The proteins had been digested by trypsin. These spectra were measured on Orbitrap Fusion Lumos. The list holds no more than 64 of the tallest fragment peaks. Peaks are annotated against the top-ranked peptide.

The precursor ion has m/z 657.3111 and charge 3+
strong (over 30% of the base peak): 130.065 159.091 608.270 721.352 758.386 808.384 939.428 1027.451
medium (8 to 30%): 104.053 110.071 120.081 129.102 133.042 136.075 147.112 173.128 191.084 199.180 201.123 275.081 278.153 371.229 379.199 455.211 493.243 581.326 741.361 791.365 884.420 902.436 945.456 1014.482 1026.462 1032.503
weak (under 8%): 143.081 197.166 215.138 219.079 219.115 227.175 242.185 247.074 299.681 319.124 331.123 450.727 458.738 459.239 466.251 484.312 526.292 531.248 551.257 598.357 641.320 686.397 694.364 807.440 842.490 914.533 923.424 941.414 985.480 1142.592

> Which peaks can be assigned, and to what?
104.053 M immonium; 129.102 y1-H2O; 133.042 C(cam) immonium; 147.112 y1; 159.091 W immonium; 173.128 int(SL-CO); 191.084 int(SM-CO); 201.123 int(SL); 219.079 int(SM); 242.185 b2; 275.081 int(NC(+57.02)); 278.153 y2; 299.681 b5^2; 331.123 int(DNT); 371.229 b3; 379.199 y3; 484.312 b4; 493.243 y4; 581.326 b5-NH3; 598.357 b5; 608.270 y5; 721.352 y6; 741.361 b6-NH3; 758.386 b6; 791.365 y7-NH3; 808.384 y7; 939.428 y8; 1026.462 y9

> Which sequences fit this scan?
1) KLELNC(+57.02)WSMSLDNTMK: 99%

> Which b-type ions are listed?
b2, b3, b4, b5 and b6.

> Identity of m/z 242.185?
The ion b2 gives the peak at m/z 242.185; it corresponds to the first 2 residues (KL), charge 1+.

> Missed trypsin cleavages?
1, on the C-terminal side of K1.